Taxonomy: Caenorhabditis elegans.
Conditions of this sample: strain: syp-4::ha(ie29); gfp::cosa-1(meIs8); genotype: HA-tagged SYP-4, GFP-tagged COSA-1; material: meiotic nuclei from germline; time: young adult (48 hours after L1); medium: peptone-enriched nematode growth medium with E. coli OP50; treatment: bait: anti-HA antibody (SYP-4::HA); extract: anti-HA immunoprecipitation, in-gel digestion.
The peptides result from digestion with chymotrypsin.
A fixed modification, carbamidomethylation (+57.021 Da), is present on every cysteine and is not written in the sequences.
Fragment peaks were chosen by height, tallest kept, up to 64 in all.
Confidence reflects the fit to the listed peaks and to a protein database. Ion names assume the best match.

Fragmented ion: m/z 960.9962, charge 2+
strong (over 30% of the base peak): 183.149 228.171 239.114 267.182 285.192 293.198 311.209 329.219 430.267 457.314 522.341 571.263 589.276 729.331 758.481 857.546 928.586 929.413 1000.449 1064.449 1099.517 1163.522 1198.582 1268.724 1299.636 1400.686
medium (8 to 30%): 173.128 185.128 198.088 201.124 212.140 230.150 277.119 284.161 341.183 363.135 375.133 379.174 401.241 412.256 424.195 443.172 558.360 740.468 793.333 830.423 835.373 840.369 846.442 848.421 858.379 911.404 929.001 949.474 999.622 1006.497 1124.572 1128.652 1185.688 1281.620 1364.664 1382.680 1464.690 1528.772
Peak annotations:
b2-H2O 212.140
b2 230.150
y2-NH3 277.119
b3-H2O 311.209
b3 329.219
int(TTVV) 401.241
int(HTGQ) 424.195
int(TVKT) 430.267
int(GM[+15.9949]HT) 443.172
b4 457.314
b5 558.360
y5-H2O 571.263
y5 589.276
y7-CH4SO 729.331
b7-H2O 740.468
b7 758.481
y7 793.333
b8 857.546
y8-CH4SO 858.379
b9 928.586
prec-CH4SO^2 929.001
y9-CH4SO 929.413
b10 999.622
y10-CH4SO 1000.449
y10 1064.449
y11-CH4SO 1099.517
b11 1128.652
y11 1163.522
b12 1185.688
y12-CH4SO 1198.582
b13-CH4SO 1268.724
y13-CH4SO 1299.636
y14-CH4SO 1400.686
y14 1464.690
y15-CH4SO 1528.772
Peptide: KTVKTTVVAAEGM[+15.9949]HTGQF [0.99]
Elemental formula: C83H137N23O27S | Explained intensity: 64% | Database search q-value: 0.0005 | Source protein: Large ribosomal subunit protein uL2 (rpl-8, Q9XVF7) | Location: 70-87 | Taxon: Caenorhabditis elegans | Observed mass: 1919.978 Da | Residues the ladder does not order: K1-T2, T6-V7, H14-F18